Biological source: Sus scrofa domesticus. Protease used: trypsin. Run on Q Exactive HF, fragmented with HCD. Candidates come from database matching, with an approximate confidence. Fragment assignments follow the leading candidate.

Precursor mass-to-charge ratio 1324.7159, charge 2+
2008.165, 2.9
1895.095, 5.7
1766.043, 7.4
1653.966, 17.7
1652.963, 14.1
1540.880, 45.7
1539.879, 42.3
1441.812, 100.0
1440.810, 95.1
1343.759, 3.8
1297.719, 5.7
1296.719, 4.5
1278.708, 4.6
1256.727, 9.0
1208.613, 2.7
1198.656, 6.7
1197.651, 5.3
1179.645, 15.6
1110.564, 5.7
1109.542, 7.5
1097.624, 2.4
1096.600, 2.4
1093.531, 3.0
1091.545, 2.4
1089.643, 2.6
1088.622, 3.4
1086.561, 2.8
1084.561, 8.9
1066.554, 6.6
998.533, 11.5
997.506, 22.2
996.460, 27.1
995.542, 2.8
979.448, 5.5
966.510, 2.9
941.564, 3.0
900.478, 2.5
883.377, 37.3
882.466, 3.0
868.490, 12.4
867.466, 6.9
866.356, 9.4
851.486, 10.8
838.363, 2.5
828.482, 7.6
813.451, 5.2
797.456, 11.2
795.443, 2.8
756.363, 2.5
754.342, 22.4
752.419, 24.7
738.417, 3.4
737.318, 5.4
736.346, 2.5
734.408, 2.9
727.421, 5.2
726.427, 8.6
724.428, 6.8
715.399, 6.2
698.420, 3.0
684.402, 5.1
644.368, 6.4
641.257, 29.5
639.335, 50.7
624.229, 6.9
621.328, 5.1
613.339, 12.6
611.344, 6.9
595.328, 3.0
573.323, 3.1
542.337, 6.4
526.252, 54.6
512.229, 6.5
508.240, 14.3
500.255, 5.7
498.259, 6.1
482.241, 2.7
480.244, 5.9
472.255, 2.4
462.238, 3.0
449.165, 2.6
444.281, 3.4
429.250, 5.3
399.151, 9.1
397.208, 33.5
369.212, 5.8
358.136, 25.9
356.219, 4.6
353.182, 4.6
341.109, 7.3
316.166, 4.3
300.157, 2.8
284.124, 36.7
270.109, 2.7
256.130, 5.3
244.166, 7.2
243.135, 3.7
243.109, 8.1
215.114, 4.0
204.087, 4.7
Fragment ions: 244.166 -> y2 +PK, 444.281 -> y4 +SL, 573.323 -> y5 +E, 644.368 -> y6 +A, 715.399 -> y7 +A, 828.482 -> y8 +L, 941.564 -> y9 +I, 1088.622 -> y10 +F, 1256.727 -> y12 +PA, 1343.759 -> y13 +S, 1440.810 -> y14 +P, 1539.879 -> y15 +V, 1652.963 -> y16 +I, 1766.043 -> y17 +L, 1895.095 -> y18 +E, 2008.165 -> y19 +L, 1097.624 -> y21++ +GE, 243.109 -> b2 +(+57.02)-NA, 358.136 -> b3 +D, 641.257 -> b6 +PGE, 754.342 -> b7 +L, 883.377 -> b8 +E, 996.460 -> b9 +L, 1109.542 -> b10 +I, 1208.613 -> b11 +V, 341.109 -> b3-NH3, 624.229 -> b6-NH3, 737.318 -> b7-NH3, 866.356 -> b8-NH3, 979.448 -> b9-NH3, 1091.545 -> b10-H2O, 215.114 -> a2, 256.130 -> int(SPA), 270.109 -> int(DPG), 284.124 -> int(ADP), 300.157 -> int(GEL), 316.166 -> int(PAF), 353.182 -> int(PSPA), 356.219 -> int(LEL), 397.208 -> int(PGEL), 399.151 -> int(DPGE), 429.250 -> int(PAFI), 526.252 -> int(PGELE), 542.337 -> int(PAFIL), 613.339 -> int(PSPAFI), 639.335 -> int(PGELEL), 1441.812 -> y14 isotope, 1540.880 -> y15 isotope, 1653.966 -> y16 isotope
Top candidate: (+57.02)-NADPGELELIVPSPAFILAAESLPK [40%]
Measured neutral mass: 2647.417 Da